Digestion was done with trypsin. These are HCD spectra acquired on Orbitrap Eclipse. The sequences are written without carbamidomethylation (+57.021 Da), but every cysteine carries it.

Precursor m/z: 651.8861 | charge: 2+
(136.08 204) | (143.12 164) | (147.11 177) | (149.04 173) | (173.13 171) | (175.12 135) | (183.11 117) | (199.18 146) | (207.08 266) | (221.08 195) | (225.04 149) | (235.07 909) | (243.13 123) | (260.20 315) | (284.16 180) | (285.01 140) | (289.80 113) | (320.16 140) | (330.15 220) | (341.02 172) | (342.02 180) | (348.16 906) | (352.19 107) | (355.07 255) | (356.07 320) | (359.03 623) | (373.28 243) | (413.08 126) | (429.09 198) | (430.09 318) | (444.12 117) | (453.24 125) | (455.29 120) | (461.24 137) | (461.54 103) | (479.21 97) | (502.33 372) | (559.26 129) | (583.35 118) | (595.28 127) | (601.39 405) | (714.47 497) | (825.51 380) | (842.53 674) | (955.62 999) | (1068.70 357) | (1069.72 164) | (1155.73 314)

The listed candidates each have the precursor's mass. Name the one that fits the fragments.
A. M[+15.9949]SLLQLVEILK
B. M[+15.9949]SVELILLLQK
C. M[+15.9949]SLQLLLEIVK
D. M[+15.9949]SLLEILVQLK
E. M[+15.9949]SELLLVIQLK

The answer is A.

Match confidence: 0.99
Peak identities: y(1) 147.11 | a(2) 207.08 | b(2) 235.07 | int. EI 243.13 | y(2) 260.20 | b(3)-CH4SO 284.16 | a(3) 320.16 | b(3)-H2O 330.15 | b(3) 348.16 | y(3) 373.28 | int. LVEI 455.29 | b(4) 461.24 | y(4) 502.33 | y(5) 601.39 | y(6) 714.47 | y(7)-NH3 825.51 | y(7) 842.53 | y(8) 955.62 | y(9) 1068.70 | y(10) 1155.73